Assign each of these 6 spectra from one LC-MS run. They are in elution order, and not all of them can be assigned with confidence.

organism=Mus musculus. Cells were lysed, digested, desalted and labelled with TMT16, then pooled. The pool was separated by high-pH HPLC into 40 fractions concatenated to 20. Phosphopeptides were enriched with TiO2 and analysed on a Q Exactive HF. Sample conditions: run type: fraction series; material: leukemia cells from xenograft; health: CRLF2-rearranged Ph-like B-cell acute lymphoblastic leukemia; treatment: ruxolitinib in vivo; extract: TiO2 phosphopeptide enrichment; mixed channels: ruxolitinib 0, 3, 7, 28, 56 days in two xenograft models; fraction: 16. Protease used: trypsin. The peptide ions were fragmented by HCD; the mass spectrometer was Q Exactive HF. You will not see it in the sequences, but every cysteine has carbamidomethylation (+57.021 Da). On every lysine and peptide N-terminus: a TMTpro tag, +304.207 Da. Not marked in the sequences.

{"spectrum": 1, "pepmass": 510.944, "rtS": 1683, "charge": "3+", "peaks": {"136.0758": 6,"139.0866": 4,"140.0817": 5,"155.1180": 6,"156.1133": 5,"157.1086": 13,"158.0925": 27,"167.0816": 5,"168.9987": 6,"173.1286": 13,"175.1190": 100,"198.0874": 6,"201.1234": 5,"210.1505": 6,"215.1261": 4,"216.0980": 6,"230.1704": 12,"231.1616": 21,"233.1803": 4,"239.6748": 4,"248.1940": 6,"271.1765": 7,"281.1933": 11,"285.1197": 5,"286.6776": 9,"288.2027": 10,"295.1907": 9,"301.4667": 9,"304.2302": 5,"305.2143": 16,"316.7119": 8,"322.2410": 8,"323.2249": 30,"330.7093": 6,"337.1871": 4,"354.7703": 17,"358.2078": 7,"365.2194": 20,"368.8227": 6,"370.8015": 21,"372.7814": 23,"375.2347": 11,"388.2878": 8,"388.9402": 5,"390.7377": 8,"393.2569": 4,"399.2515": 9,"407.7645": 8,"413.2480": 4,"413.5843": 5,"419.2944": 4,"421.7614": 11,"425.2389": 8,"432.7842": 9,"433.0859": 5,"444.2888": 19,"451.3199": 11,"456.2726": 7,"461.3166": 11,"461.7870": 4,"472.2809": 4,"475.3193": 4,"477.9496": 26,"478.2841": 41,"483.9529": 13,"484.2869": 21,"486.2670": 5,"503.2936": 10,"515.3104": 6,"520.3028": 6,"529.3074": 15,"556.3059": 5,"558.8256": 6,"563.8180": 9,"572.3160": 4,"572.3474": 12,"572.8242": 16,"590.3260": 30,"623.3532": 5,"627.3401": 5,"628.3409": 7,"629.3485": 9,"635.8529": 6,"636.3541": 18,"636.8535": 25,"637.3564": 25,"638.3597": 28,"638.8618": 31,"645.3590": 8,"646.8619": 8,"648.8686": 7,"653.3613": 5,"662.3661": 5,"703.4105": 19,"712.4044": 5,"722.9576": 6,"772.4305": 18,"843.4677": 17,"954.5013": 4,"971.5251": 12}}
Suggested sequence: RQAS[Phospho]LSQSIR via the M+1 peak (99%)
Mods: phosphorylation on S4; Calculated monoisotopic mass: 1528.8047 Da; Explained intensity: 44%; Protein: Inactive rhomboid protein 2 (Rhbdf2, Q80WQ6); Protein's organism: Mus musculus; Observed mass: 1529.810 Da (M+1 peak)
Fragment matches:
| m/z | ion |
|---|---|
| 157.1086 | y1-H2O |
| 158.0925 | y1-NH3 |
| 175.1190 | y1 |
| 231.1616 | b1++ |
| 271.1765 | y2-NH3 |
| 286.6776 | b2-NH3++ |
| 288.2027 | y2 |
| 295.1907 | b2++ |
| 305.2143 | whole tag |
| 330.7093 | b3++ |
| 358.2078 | y3-NH3 |
| 365.2194 | b4-H3PO4++ |
| 375.2347 | y3 |
| 421.7614 | b5-H3PO4++ |
| 461.3166 | b1 |
| 477.9496 | parent-H3PO4+++ |
| 478.2841 | parent-H3PO4+++ isotope |
| 486.2670 | y4-NH3 |
| 503.2936 | y4 |
| 529.3074 | b7-H3PO4++ |
| 572.3160 | y5-H2O |
| 572.3474 | b2-NH3 |
| 572.8242 | b8-H3PO4++ |
| 590.3260 | y5 |
| 703.4105 | y6 |
| 772.4305 | y7-H3PO4 |
| 843.4677 | y8-H3PO4 |
| 971.5251 | y9-H3PO4 |

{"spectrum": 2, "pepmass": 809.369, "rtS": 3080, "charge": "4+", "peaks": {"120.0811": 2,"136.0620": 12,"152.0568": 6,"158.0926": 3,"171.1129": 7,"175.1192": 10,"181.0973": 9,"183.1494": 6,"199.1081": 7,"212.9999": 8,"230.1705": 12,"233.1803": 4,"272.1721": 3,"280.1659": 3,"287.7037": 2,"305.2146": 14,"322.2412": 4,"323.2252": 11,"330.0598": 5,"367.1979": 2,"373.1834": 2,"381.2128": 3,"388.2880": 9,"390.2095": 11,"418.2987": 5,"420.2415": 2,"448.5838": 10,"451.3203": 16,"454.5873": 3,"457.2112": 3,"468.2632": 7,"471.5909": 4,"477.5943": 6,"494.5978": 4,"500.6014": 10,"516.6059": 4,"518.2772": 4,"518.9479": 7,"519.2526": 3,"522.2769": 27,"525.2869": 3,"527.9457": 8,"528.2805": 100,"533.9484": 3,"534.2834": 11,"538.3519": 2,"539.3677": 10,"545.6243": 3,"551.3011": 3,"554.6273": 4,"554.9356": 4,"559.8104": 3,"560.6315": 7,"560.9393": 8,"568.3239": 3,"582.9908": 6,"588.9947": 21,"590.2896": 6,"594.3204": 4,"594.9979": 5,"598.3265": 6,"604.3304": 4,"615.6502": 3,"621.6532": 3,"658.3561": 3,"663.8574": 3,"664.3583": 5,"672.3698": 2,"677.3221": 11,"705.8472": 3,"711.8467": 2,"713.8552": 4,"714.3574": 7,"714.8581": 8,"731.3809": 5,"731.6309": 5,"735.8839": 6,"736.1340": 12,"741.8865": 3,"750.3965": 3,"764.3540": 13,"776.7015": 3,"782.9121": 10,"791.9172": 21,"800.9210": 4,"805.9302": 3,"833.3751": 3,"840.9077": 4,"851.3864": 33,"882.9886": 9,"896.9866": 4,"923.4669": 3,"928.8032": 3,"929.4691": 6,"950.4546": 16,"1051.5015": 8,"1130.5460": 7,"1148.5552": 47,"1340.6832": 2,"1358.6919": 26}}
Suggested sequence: LREQGTES[Phospho]RS[Phospho]ST[Phospho]PLPTVSSSAENTR (35%); LREQGTES[Phospho]RSS[Phospho]T[Phospho]PLPTVSSSAENTR (30%); LREQGTES[Phospho]RS[Phospho]S[Phospho]TPLPTVSSSAENTR (10%); LREQGT[Phospho]ESRS[Phospho]ST[Phospho]PLPTVSSSAENTR (10%)
Positional isomers that this scan does not fully resolve.
Protein: Lamina-associated polypeptide 2, isoforms alpha/zeta (Tmpo, Q61033); Protein's organism: Mus musculus; Observed mass: 3233.447 Da
Fragment matches, assuming the first:
| m/z | ion |
|---|---|
| 158.0926 | y1-NH3 |
| 175.1192 | y1 |
| 287.7037 | b2++ |
| 305.2146 | whole tag |
| 373.1834 | y3-NH3 |
| 390.2095 | y3 |
| 418.2987 | b1 |
| 519.2526 | y4 |
| 551.3011 | b7-NH3++ |
| 559.8104 | b7++ |
| 590.2896 | y5 |
| 594.3204 | b8-H3PO4++ |
| 672.3698 | b9-H3PO4++ |
| 677.3221 | y6 |
| 764.3540 | y7 |
| 833.3751 | y8-H2O |
| 851.3864 | y8 |
| 950.4546 | y9 |
| 1051.5015 | y10 |
| 1130.5460 | y11-H2O |
| 1148.5552 | y11 |
| 1340.6832 | y13-H2O |
| 1358.6919 | y13 |

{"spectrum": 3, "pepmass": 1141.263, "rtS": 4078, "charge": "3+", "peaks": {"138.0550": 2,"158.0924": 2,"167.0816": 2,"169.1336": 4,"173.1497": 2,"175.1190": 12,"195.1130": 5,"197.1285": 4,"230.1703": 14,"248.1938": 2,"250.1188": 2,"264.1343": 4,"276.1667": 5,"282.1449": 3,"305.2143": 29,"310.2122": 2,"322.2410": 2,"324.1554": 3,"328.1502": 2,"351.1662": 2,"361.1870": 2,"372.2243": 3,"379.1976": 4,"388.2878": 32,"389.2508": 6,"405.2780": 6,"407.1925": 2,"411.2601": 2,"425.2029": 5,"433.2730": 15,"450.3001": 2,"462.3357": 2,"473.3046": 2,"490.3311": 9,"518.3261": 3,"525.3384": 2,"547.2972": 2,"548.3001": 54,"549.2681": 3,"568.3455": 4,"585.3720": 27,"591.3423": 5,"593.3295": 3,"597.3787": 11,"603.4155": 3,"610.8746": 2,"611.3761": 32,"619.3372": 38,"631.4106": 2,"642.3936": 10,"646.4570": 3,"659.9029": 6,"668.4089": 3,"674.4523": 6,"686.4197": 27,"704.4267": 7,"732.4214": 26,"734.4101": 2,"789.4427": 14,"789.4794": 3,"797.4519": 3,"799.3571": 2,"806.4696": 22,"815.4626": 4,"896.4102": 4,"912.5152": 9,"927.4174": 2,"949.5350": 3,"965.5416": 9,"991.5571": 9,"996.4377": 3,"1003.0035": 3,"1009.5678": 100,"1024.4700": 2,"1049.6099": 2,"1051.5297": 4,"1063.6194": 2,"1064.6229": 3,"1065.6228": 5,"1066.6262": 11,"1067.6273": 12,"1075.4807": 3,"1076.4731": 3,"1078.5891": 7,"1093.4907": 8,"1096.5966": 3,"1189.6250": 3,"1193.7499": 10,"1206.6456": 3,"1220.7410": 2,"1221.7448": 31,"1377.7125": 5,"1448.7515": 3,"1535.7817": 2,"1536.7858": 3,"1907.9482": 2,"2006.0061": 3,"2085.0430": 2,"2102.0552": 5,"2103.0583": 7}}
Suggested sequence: QDAIGKPPPSSTSAGNQS[Phospho]PPETPVLTR via the M+1 peak (98%)
Mods: phosphorylation on S18; Calculated monoisotopic mass: 3419.7583 Da; Explained intensity: 73%; Protein: Protein kinase C binding protein 1 (Zmynd8, Q80Y82); Protein's organism: Mus musculus; Observed mass: 3420.767 Da (M+1 peak)
Fragment matches:
| m/z | ion |
|---|---|
| 158.0924 | y1-NH3 |
| 169.1336 | internal PV-CO |
| 175.1190 | y1 |
| 195.1130 | internal PP |
| 197.1285 | internal PV |
| 264.1343 | internal PPS-H2O |
| 276.1667 | y2 |
| 282.1449 | internal PPS |
| 305.2143 | whole tag |
| 310.2122 | internal PVL |
| 324.1554 | internal PPE |
| 328.1502 | internal PET |
| 372.2243 | y3-NH3 |
| 379.1976 | internal PPPS |
| 389.2508 | y3 |
| 405.2780 | a1 |
| 411.2601 | internal TPVL |
| 425.2029 | internal PPET |
| 433.2730 | b1 |
| 462.3357 | internal GK-CO |
| 490.3311 | internal GK |
| 548.3001 | b2 |
| 568.3455 | y5-NH3 |
| 585.3720 | y5 |
| 591.3423 | a3 |
| 603.4155 | internal IGK |
| 611.3761 | b6++ |
| 619.3372 | b3 |
| 659.9029 | b7++ |
| 668.4089 | y6-H2O |
| 674.4523 | internal AIGK |
| 686.4197 | y6 |
| 704.4267 | a4 |
| 732.4214 | b4 |
| 789.4427 | b5 |
| 797.4519 | y7-H2O |
| 815.4626 | y7 |
| 912.5152 | y8 |
| 991.5571 | y9-H2O |
| 1003.0035 | y20-H3PO4++ |
| 1009.5678 | y9 |
| 1051.5297 | y21-H3PO4++ |
| 1078.5891 | y10-H3PO4 |
| 1193.7499 | a6 |
| 1206.6456 | y11-H3PO4 |
| 1221.7448 | b6 |
| 1377.7125 | y13-H3PO4 |
| 1448.7515 | y14-H3PO4 |
| 1535.7817 | y15-H3PO4 |
| 1536.7858 | y15-H3PO4 isotope |
| 1907.9482 | y19-H3PO4 |
| 2102.0552 | y21-H3PO4 |
| 2103.0583 | y21-H3PO4 isotope |

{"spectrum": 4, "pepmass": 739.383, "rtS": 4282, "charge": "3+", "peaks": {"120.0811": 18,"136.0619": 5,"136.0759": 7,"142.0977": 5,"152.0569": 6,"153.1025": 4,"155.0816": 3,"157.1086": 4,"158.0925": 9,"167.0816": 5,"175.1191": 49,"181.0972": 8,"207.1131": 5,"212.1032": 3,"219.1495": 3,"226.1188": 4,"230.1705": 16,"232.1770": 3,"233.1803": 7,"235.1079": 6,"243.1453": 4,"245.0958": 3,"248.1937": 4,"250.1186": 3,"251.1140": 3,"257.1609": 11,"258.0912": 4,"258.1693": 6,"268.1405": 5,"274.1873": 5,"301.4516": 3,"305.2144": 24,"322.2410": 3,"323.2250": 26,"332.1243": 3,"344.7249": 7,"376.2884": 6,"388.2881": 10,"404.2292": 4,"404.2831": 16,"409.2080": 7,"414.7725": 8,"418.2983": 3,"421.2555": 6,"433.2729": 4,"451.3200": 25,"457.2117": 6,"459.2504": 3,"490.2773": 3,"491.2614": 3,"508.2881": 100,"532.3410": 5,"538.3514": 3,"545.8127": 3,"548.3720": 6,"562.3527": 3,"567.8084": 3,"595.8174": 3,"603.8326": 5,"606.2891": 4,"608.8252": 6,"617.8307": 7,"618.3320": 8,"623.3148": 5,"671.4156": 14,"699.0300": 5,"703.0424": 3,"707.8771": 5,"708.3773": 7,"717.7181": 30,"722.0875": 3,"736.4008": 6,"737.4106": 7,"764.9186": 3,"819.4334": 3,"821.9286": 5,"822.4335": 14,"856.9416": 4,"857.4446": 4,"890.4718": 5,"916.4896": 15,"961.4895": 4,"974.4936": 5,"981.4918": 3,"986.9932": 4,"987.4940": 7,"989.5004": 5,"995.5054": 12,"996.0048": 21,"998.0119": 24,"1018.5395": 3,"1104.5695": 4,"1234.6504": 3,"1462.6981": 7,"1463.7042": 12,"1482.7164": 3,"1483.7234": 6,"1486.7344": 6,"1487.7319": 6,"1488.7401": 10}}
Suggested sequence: VQRPCTSTPM[Oxidation]IDSFVR via the M+2 peak (95%)
Mods: oxidation on M10; Calculated monoisotopic mass: 2213.1257 Da; Explained intensity: 45%; Protein: Ubiquitin carboxyl-terminal hydrolase 10 (Usp10, P52479); Protein's organism: Mus musculus; Observed mass: 2215.127 Da (M+2 peak)
Fragment matches:
| m/z | ion |
|---|---|
| 120.0811 | F immonium |
| 157.1086 | y1-H2O |
| 158.0925 | y1-NH3 |
| 175.1191 | y1 |
| 257.1609 | y2-NH3 |
| 274.1873 | y2 |
| 305.2144 | whole tag |
| 344.7249 | b3++ |
| 376.2884 | a1 |
| 404.2292 | y3-NH3 |
| 404.2831 | b1 |
| 421.2555 | y3 |
| 490.2773 | y4-H2O |
| 491.2614 | y4-NH3 |
| 508.2881 | y4 |
| 532.3410 | b2 |
| 606.2891 | y5-NH3 |
| 608.8252 | b8-H2O++ |
| 617.8307 | b8++ |
| 618.3320 | b8++ isotope |
| 623.3148 | y5 |
| 671.4156 | b3-NH3 |
| 736.4008 | y6 |
| 737.4106 | y6 isotope |
| 819.4334 | y7-CH4SO |
| 916.4896 | y8-CH4SO |
| 1104.5695 | y10-CH4SO |
| 1234.6504 | b8 |
| 1462.6981 | y13-CH4SO |
| 1463.7042 | y13-CH4SO isotope |

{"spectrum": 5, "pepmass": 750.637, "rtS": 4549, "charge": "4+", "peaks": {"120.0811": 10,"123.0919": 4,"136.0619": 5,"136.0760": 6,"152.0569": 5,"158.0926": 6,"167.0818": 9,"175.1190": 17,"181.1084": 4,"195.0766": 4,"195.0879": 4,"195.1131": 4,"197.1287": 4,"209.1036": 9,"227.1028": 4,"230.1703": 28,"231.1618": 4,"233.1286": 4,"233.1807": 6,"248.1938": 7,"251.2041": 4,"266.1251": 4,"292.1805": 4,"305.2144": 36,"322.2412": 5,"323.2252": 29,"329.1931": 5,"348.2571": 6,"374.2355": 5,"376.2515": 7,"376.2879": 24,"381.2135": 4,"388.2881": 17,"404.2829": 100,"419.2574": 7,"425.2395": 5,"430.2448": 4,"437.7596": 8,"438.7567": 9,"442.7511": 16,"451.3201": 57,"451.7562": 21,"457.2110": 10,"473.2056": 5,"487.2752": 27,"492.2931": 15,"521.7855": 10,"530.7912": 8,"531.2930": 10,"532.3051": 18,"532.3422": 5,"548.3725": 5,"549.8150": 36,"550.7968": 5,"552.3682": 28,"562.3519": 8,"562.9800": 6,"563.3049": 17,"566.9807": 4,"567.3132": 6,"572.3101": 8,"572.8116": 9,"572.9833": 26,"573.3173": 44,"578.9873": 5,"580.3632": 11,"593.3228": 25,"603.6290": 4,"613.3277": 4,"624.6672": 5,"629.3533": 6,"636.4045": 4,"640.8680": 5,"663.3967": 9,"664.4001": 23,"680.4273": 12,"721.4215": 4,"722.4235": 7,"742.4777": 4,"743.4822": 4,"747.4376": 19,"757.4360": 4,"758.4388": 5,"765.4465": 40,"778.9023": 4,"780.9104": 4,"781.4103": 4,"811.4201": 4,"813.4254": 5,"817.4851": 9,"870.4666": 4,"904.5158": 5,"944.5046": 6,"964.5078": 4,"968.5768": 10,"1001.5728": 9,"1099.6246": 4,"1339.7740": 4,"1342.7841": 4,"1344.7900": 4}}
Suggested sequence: VPYTHASTLSEELS[Phospho]PPSHQTK via the M+2 peak (40%); VPYTHAS[Phospho]TLSEELSPPSHQTK via the M+2 peak (35%); VPYTHAST[Phospho]LSEELSPPSHQTK via the M+2 peak (15%); VPYTHASTLS[Phospho]EELSPPSHQTK via the M+2 peak (10%)
Positional isomers that this scan does not fully resolve.
Protein: Nuclear mitotic apparatus protein 1 (Numa1, E9Q7G0); Protein's organism: Mus musculus; Observed mass: 2998.519 Da (M+2 peak)
Fragment matches, assuming the first:
| m/z | ion |
|---|---|
| 136.0760 | Y immonium |
| 181.1084 | internal HA-CO |
| 195.1131 | internal PP |
| 209.1036 | internal HA |
| 266.1251 | internal HQ |
| 305.2144 | whole tag |
| 376.2879 | a1 |
| 404.2829 | b1 |
| 442.7511 | b5-H2O++ |
| 451.3201 | y1 |
| 451.7562 | b5++ |
| 487.2752 | b6++ |
| 521.7855 | b7-H2O++ |
| 530.7912 | b7++ |
| 531.2930 | b7++ isotope |
| 549.8150 | y7++ |
| 552.3682 | y2 |
| 572.3101 | b8-H2O++ |
| 572.8116 | b8-H2O++ isotope |
| 573.3173 | b8-H2O++ 2nd isotope |
| 636.4045 | a3 |
| 640.8680 | y9-H3PO4++ |
| 663.3967 | y3-NH3 |
| 664.4001 | b3 |
| 680.4273 | y3 |
| 747.4376 | b4-H2O |
| 765.4465 | b4 |
| 813.4254 | y12-H3PO4++ |
| 817.4851 | y4 |
| 904.5158 | y5 |
| 1001.5728 | y6 |

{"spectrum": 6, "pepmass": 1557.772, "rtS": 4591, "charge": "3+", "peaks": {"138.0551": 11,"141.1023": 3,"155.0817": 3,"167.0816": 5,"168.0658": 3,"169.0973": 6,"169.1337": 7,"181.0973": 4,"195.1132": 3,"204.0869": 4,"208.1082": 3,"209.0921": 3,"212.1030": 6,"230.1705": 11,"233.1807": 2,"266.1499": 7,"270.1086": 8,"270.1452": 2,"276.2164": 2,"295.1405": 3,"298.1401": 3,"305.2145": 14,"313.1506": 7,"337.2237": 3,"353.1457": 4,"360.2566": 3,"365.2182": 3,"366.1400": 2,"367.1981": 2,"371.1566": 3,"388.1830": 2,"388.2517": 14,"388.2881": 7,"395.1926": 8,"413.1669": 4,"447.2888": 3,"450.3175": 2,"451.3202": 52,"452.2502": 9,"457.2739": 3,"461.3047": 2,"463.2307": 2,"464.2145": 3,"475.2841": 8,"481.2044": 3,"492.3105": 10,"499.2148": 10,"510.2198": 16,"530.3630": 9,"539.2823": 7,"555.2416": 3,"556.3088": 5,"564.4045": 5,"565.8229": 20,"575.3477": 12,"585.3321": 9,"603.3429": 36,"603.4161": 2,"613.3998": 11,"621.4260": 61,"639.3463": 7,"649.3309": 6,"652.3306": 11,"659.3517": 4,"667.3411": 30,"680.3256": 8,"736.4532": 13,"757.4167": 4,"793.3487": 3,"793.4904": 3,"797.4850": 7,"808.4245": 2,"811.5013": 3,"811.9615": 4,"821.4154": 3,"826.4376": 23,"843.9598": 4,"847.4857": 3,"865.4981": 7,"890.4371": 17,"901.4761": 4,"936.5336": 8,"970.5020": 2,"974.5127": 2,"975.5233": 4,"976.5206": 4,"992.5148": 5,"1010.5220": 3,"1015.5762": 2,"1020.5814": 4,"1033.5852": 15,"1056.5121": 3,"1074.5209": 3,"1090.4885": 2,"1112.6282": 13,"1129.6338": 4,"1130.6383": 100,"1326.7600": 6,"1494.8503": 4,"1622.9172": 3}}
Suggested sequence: M[Oxidation]SQPGS[Phospho]PSPKTPTPSTPGDTQPNT[Phospho]PAPVPPAEDGIK via the M+1 peak (30%); M[Oxidation]SQPGS[Phospho]PSPKTPTPST[Phospho]PGDTQPNTPAPVPPAEDGIK via the M+1 peak (10%); M[Oxidation]SQPGS[Phospho]PSPKTPT[Phospho]PSTPGDTQPNTPAPVPPAEDGIK via the M+1 peak (10%); M[Oxidation]SQPGSPS[Phospho]PKTPTPSTPGDTQPNT[Phospho]PAPVPPAEDGIK via the M+1 peak (5%)
Positional isomers that this scan does not fully resolve.
Observed mass: 4670.294 Da (M+1 peak)
Fragment matches, assuming the first:
| m/z | ion |
|---|---|
| 141.1023 | internal PA-CO |
| 155.0817 | internal PG |
| 169.0973 | internal PA |
| 195.1132 | internal PP |
| 212.1030 | internal PN |
| 266.1499 | internal PAP |
| 270.1086 | internal PGD |
| 295.1405 | internal SQP-H2O |
| 298.1401 | internal PAE |
| 305.2145 | whole tag |
| 313.1506 | internal SQP |
| 365.2182 | internal PAPV |
| 371.1566 | internal TPGD |
| 395.1926 | internal PPAE |
| 413.1669 | internal PAED |
| 451.3202 | y1 |
| 452.2502 | b1 |
| 475.2841 | b2-CH4SO |
| 499.2148 | internal PGDTQ |
| 510.2198 | internal PPAED |
| 530.3630 | internal PK |
| 539.2823 | b2 |
| 555.2416 | internal PSTPGD |
| 564.4045 | y2 |
| 565.8229 | y8++ |
| 603.3429 | b3-CH4SO |
| 603.4161 | y3-H2O |
| 621.4260 | y3 |
| 639.3463 | a3 |
| 649.3309 | b3-H2O |
| 667.3411 | b3 |
| 736.4532 | y4 |
| 757.4167 | b5-CH4SO |
| 821.4154 | b5 |
| 847.4857 | y5-H2O |
| 865.4981 | y5 |
| 890.4371 | b6-H3PO4 |
| 936.5336 | y6 |
| 1015.5762 | y7-H2O |
| 1033.5852 | y7 |
| 1074.5209 | b8-H3PO4 |
| 1112.6282 | y8-H2O |
| 1130.6383 | y8 |
| 1326.7600 | y10 |
| 1494.8503 | y12 |